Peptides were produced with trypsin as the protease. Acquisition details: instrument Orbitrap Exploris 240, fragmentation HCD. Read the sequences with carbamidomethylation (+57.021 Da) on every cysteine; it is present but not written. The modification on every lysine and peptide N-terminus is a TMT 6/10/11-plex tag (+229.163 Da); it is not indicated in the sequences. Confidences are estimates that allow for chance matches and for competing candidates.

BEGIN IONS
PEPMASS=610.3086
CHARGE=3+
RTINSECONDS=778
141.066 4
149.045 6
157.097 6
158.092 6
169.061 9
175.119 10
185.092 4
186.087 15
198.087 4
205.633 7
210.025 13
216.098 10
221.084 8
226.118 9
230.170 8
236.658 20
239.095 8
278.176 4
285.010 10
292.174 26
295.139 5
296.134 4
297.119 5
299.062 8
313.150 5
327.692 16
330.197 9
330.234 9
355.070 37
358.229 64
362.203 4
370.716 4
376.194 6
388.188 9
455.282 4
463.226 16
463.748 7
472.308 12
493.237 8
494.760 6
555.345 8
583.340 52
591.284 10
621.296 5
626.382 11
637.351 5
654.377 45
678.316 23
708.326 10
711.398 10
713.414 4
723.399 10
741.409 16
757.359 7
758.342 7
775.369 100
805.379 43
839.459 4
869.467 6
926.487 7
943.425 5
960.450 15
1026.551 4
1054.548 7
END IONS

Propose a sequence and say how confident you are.
QPQASQGQPSQSGSGR, probability 99%

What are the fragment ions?
internal PS-CO 157.097
y1-NH3 158.092
y1 175.119
internal PS 185.092
internal QG 186.087
internal SQ-H2O 198.087
internal SQ 216.098
internal PQ 226.118
tag ion 230.170
internal QPS-H2O 295.139
internal QPS 313.150
a1 330.234
b1 358.229
y4 376.194
y8++ 388.188
b2 455.282
y5 463.226
a3 555.345
b3 583.340
y6 591.284
a4 626.382
b4-NH3 637.351
b4 654.377
y7 678.316
a5 713.414
b5-H2O 723.399
b5 741.409
y8-H2O 757.359
y8-NH3 758.342
y8 775.369
b6 869.467
b7 926.487
y10-NH3 943.425
y10 960.450
a8 1026.551
b8 1054.548

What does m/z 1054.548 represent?
m/z 1054.548 is b8: the first 8 residues (QPQASQGQ), charge 1+.

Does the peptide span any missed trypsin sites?
Zero missed sites.

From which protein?
Filaggrin-2 (Flg2, Q2VIS4), residues 1960 to 1975.

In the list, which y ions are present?
y1, y4, y5, y6, y7, y8 and y10.